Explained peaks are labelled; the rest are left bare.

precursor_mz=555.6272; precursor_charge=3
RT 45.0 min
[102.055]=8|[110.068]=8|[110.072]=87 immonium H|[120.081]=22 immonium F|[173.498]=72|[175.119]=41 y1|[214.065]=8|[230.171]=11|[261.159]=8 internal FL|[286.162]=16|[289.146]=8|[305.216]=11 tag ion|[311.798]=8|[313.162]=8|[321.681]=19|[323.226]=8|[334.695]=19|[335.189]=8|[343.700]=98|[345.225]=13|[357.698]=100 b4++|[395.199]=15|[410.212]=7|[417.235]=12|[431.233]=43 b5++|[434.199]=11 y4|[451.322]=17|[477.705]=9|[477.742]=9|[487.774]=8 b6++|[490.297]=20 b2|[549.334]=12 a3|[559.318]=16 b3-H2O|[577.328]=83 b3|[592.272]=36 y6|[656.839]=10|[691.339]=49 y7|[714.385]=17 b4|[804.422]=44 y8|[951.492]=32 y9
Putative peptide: (+304.21)-ANSHFLVSAGSDR - 0.99
Modifications: a TMTpro tag on the N-terminus | Monoisotopic mass: 1663.8603 Da | Precursor mass error: -0.3 ppm | Matched intensity: 62% | Bonds covered: 8 of 12 | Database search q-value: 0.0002 | Measured neutral mass: 1663.860 Da | Order not fixed by the main ion series: A1-N2, S8-A9, G10-D12

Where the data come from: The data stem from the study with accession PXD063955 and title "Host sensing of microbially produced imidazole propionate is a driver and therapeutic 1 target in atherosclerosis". Species of origin: Mus musculus. The enzyme used for digestion was trypsin. Fragmentation: HCD; instrument: Orbitrap Fusion.